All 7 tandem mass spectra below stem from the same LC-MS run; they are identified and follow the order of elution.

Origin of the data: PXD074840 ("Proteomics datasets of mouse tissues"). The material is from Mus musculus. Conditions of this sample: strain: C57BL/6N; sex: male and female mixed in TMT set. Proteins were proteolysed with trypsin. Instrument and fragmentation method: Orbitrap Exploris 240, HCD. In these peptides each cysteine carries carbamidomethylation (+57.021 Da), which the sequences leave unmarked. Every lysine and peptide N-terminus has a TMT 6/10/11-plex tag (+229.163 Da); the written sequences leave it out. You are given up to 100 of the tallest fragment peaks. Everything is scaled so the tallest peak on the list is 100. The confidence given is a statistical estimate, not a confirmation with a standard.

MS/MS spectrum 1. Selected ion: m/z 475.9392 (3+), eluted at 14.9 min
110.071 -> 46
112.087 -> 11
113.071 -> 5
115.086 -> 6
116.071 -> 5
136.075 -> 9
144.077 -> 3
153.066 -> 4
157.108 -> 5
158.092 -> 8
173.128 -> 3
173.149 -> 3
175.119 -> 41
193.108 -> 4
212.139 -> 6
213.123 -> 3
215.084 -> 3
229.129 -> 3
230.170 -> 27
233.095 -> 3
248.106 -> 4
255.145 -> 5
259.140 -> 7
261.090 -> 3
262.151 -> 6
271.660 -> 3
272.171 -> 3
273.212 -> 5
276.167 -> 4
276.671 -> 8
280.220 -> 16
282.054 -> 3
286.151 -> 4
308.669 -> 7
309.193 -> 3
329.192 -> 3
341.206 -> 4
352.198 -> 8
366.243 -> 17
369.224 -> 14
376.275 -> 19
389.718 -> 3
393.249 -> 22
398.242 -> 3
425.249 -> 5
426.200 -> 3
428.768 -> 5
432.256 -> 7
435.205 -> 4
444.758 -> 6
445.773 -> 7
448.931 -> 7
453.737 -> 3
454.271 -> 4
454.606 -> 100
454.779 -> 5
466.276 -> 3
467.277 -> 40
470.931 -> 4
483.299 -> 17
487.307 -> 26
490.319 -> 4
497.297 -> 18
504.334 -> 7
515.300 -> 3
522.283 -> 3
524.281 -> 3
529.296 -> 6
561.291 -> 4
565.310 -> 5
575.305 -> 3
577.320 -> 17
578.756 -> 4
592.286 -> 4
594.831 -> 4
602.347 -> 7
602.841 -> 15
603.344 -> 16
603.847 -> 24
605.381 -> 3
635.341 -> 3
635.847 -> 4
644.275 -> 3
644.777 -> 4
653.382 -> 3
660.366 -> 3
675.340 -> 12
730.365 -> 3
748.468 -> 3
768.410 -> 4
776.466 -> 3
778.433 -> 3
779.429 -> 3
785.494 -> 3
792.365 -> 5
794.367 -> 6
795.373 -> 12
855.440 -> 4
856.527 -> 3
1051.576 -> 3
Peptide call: KM[Oxidation]DAHPPR
Confidence: high, 98%
Chemical formula: C56[13C]8H106N16[15N]2O16S
Order taken from the database: K1-D3, A4-H5
Peak identities: imm(H) at 110.07; imm(R-NH3) at 112.09; y1-H2O at 157.11; y1-NH3 at 158.09; y1 at 175.12; tag ion at 230.17; y2-NH3 at 255.15; y2 at 272.17; y3-NH3 at 352.20; y3 at 369.22; b3++ at 425.25; parent-CH4SO+++ at 454.61; b5++ at 529.30; y5 at 577.32; b3-CH4SO at 785.49; b4-CH4SO at 856.53

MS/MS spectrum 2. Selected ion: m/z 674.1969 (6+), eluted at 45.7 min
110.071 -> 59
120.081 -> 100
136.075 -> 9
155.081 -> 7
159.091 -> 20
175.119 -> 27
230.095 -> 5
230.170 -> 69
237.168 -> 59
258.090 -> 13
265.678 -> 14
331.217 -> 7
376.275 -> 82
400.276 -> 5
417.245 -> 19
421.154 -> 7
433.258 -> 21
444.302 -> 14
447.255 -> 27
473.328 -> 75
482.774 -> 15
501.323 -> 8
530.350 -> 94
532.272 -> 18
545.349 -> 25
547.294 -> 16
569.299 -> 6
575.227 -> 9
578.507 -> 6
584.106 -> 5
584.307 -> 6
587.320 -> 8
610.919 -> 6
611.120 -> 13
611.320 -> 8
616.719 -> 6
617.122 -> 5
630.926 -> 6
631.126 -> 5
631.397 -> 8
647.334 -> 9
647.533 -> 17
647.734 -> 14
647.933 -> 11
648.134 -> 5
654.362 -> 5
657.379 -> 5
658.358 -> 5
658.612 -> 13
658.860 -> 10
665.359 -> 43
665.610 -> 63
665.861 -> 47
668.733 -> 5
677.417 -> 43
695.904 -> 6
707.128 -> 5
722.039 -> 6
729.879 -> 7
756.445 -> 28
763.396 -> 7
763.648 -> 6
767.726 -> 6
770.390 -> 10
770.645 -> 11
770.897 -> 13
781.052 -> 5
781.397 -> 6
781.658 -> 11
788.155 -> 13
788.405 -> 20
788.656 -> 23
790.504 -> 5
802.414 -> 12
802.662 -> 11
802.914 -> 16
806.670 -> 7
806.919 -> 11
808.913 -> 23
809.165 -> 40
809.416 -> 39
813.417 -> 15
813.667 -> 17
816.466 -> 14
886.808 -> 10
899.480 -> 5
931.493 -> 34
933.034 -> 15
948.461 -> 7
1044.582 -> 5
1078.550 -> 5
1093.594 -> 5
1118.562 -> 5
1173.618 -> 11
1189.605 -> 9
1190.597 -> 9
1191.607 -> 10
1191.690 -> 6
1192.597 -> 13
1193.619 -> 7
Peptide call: TLTPGGHAEHDGKPFCHKPCYATLFGPK
Confidence: high, 99%
Chemical formula: C172[13C]16H287N43[15N]4O47S2
Order taken from the database: P4-G6, H10-K13, P14-C16, P19-T23
Peak identities: imm(H) at 110.07; imm(F) at 120.08; imm(Y) at 136.08; internal PG at 155.08; internal PC-CO at 230.10; tag ion at 230.17; y2++ at 237.17; internal PC at 258.09; y3++ at 265.68; b1 at 331.22; y1 at 376.28; internal PCY at 421.15; b2 at 444.30; b7++ at 447.26; y2 at 473.33; b8++ at 482.77; y3 at 530.35; b3 at 545.35; b9++ at 547.29; b13+++ at 587.32; y4 at 677.42; b16+++ at 722.04; b6 at 756.45; b17+++ at 767.73; y5 at 790.50; b18+++ at 886.81; internal PFCHK at 899.48

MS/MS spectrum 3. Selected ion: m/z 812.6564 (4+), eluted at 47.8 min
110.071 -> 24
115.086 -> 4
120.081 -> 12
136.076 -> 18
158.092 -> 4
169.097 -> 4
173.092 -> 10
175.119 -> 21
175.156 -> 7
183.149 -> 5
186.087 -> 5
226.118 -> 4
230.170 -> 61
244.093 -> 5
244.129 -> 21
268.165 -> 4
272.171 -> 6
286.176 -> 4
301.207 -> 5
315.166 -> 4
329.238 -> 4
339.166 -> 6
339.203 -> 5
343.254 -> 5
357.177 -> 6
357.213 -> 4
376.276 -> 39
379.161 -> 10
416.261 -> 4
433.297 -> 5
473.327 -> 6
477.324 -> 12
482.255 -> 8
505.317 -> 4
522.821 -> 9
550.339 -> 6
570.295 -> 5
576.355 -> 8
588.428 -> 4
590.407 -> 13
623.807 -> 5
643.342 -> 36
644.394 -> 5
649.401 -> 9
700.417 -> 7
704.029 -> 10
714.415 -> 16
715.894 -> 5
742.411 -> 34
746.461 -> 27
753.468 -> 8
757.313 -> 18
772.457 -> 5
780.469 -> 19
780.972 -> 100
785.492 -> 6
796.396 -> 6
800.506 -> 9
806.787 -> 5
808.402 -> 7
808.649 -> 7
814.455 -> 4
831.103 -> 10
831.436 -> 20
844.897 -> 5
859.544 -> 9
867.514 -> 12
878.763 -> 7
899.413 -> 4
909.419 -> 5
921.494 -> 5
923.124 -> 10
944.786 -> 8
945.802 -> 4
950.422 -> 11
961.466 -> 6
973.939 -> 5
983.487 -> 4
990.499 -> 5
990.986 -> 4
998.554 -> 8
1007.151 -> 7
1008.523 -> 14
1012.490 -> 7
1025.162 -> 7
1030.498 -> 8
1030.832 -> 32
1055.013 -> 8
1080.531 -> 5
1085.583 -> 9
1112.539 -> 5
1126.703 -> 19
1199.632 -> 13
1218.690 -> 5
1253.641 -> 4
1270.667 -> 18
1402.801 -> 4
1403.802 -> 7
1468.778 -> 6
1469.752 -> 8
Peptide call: HDCDLLREQYEEEQEAKAELQR
Confidence: high, 99%
Chemical formula: C131[13C]8H221N37[15N]2O48S
Order taken from the database: H1-D2, C3-D4, Q9-E11, Q14-E15, A16-E19, L20-Q21
Peak identities: imm(H) at 110.07; imm(Y) at 136.08; y1-NH3 at 158.09; y1 at 175.12; tag ion at 230.17; b4++ at 379.16; y3 at 416.26; b2 at 482.26; y7++ at 522.82; b7++ at 570.30; y10++ at 715.89; b4 at 757.31; parent-NH3++++ at 808.40; parent-NH3++++ iso1 at 808.65; y18+++ at 831.10; y18+++ iso1 at 831.44; b11++ at 844.90; b12++ at 909.42; b19+++ at 944.79; b13++ at 973.94; b6 at 983.49; y14++ at 990.50; b21+++ at 1025.16; y15++ at 1055.01

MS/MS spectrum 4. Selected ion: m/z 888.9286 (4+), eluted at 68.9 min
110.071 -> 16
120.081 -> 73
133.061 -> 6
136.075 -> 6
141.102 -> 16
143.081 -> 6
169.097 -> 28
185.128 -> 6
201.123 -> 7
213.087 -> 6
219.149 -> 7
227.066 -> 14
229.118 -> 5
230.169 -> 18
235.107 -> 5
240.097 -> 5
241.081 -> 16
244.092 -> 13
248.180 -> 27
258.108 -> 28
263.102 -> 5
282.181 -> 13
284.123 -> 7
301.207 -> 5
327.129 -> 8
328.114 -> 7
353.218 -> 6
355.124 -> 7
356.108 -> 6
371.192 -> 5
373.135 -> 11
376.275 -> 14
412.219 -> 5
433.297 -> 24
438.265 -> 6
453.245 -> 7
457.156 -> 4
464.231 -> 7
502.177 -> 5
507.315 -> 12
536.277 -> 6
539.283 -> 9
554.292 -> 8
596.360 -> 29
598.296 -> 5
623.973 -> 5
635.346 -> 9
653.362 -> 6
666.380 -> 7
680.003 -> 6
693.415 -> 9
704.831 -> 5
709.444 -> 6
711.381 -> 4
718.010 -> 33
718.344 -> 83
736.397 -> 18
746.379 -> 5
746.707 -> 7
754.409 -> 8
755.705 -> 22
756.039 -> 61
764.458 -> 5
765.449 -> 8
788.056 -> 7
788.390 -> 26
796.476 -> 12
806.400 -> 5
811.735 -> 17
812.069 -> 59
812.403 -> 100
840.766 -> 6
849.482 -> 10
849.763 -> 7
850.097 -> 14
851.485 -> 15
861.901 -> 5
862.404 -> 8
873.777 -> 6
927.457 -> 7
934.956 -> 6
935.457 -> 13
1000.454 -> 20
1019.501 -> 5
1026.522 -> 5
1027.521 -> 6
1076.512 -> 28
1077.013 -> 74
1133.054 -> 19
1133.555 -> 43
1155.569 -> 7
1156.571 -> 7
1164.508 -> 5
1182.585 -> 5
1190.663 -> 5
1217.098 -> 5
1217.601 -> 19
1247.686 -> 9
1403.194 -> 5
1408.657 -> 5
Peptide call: AAFFVTLDEDSHCYNPDDETSLSLYGK
Confidence: fairly high, 90%
Chemical formula: C152[13C]8H236N34[15N]2O53S
Order taken from the database: A2-F4, T6-C13, Y14-N15, P16-L22
Peak identities: imm(H) at 110.07; imm(F) at 120.08; imm(Y) at 136.08; tag ion at 230.17; b1 at 301.21; y1 at 376.28; y2 at 433.30; y3 at 596.36; b4 at 666.38; y4 at 709.44; b5 at 765.45; y5 at 796.48; b13++ at 861.90; b13++ iso1 at 862.40; b15++ at 1000.45

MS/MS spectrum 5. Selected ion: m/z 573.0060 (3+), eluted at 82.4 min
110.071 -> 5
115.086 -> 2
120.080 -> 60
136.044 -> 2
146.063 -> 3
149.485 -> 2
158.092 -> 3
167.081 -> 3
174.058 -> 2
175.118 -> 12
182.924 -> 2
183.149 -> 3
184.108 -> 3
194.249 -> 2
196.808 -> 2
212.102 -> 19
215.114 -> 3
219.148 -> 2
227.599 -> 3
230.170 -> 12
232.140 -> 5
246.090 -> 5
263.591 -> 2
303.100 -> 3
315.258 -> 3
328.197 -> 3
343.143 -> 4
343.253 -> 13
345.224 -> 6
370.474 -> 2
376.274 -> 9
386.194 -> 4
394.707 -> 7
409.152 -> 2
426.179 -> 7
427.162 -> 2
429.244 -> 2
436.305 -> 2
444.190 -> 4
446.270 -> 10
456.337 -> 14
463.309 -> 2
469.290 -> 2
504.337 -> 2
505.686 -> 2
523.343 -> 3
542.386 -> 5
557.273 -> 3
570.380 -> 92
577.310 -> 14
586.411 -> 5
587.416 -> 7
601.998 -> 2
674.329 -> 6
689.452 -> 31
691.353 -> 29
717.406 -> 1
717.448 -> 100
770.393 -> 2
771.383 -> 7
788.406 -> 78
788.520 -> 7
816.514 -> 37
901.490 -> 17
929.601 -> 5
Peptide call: LLNFVLPNMTLGR
Confidence: high, 99%
Chemical formula: C76[13C]4H134N19[15N]O19S
Order taken from the database: none
Peak identities: imm(F) at 120.08; y1-NH3 at 158.09; y1 at 175.12; internal PN-CO at 184.11; internal PN at 212.10; y2-NH3 at 215.11; tag ion at 230.17; y2 at 232.14; internal NM at 246.09; a1 at 315.26; y3-NH3 at 328.20; internal PNM at 343.14; b1 at 343.25; y3 at 345.22; y7-NH3++ at 386.19; y7++ at 394.71; y4-NH3 at 429.24; internal PNMT at 444.19; y4 at 446.27; b2 at 456.34; a3 at 542.39; internal PNMTL at 557.27; b3 at 570.38; y5 at 577.31; y6-NH3 at 674.33; a4 at 689.45; y6 at 691.35; b4 at 717.45; y7-H2O at 770.39; y7-NH3 at 771.38; y7 at 788.41; a5 at 788.52; b5 at 816.51; y8 at 901.49; b6 at 929.60

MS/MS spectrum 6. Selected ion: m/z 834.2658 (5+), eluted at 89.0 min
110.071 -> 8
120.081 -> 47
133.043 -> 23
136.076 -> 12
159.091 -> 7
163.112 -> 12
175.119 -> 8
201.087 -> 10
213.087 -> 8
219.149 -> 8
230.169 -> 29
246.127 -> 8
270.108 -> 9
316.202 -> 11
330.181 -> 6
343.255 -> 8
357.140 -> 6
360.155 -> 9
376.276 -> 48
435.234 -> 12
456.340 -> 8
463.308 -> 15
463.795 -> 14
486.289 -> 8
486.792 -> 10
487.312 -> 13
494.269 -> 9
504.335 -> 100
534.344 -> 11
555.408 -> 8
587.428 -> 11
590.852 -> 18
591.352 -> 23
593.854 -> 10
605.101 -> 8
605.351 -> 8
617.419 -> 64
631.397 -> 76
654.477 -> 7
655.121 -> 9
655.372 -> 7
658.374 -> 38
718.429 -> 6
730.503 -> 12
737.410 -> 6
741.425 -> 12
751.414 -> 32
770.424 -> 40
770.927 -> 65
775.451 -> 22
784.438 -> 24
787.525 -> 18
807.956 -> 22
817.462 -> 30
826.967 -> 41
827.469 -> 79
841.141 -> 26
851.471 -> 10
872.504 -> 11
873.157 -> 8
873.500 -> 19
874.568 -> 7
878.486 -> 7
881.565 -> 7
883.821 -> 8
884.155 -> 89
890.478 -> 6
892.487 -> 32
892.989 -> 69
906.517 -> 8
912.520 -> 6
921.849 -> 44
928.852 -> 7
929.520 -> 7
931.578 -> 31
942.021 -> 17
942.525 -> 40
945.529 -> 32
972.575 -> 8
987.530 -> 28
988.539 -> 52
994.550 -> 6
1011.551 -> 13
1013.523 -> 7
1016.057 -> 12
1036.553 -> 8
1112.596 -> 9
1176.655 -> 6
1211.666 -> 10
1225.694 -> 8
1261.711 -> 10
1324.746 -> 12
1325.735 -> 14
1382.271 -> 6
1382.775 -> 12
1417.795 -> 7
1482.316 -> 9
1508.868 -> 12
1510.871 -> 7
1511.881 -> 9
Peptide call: KPNQPYEWISYKEVAELAECIGSGLIQK
Confidence: high, 99%
Chemical formula: C179[13C]16H308N40[15N]4O53S
Order taken from the database: P2-Q4, P5-Y6, Y11-K12, C20-I21, G22-S23
Peak identities: imm(C(cam)) at 133.04; imm(Y) at 136.08; imm(W) at 159.09; internal AE at 201.09; tag ion at 230.17; y1 at 376.28; b4++ at 463.80; y2-NH3 at 487.31; y2 at 504.34; b1 at 587.43; b6++ at 593.85; y3 at 617.42; b7++ at 658.37; y4 at 730.50; b12+++ at 741.43; b8++ at 751.41; b13+++ at 784.44; y5 at 787.53; b9++ at 807.96; b14+++ at 817.46; b15+++ at 841.14; b10++ at 851.47; b16+++ at 884.16; b17+++ at 921.85; y7 at 931.58; b18+++ at 945.53; b19+++ at 988.54; y22+++ at 994.55; b14++ at 1225.69; y20-H2O++ at 1324.75; b16++ at 1325.74; b17++ at 1382.27; b17++ iso1 at 1382.78; b18++ at 1417.80; b19++ at 1482.32
Looks chimeric with: FFKPAMPFDLMVFVTNPDGSPASK (4+, m/z 833.45): y2 at 463.31; y3 at 534.34; y4 at 631.40; y5 at 718.43; y6 at 775.45; b3 at 881.57; y7 at 890.48; y8 at 987.53

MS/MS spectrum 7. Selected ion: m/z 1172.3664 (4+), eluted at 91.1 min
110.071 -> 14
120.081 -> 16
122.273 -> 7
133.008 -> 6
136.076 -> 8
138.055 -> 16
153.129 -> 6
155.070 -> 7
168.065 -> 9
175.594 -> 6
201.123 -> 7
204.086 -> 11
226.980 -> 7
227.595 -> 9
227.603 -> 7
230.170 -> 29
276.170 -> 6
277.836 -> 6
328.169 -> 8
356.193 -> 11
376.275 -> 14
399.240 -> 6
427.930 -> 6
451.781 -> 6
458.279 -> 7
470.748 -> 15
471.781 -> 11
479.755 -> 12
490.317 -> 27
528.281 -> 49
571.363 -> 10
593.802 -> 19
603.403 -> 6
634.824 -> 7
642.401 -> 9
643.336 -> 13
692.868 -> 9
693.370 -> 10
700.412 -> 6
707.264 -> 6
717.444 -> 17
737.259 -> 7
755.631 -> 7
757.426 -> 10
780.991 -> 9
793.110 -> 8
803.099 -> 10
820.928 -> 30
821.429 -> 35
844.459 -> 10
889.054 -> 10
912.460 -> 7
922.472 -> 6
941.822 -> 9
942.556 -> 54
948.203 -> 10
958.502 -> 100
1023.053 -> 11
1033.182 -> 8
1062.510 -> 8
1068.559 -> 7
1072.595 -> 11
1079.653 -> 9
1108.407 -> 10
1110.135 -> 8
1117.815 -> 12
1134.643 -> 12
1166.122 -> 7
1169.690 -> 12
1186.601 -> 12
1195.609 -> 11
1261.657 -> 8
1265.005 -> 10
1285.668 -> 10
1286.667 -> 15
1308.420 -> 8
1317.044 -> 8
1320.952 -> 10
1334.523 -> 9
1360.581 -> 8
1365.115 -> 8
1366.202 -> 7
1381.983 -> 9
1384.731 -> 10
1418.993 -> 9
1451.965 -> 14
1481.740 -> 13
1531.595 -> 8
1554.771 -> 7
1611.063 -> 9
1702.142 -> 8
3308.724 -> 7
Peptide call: DLIADSNPMVVANAVAALSEISESHPNSNLLDLNPQNINK
Confidence: fairly high, 90%
Chemical formula: C196[13C]8H335N53[15N]2O68S
Order taken from the database: D1-L2, P8-M9, A12-D32, L33-N34, P35-Q36
Peak identities: imm(H) at 110.07; tag ion at 230.17; internal PMV at 328.17; internal QNI at 356.19; y1 at 376.28; b2 at 458.28; y6++ at 471.78; y2 at 490.32; b3 at 571.36; y3 at 603.40; b4 at 642.40; y4-NH3 at 700.41; y4 at 717.44; b5 at 757.43; b6 at 844.46; y6 at 942.56; b7 at 958.50; y8 at 1169.69; b9 at 1186.60; b10 at 1285.67; b10 iso1 at 1286.67; b11 at 1384.73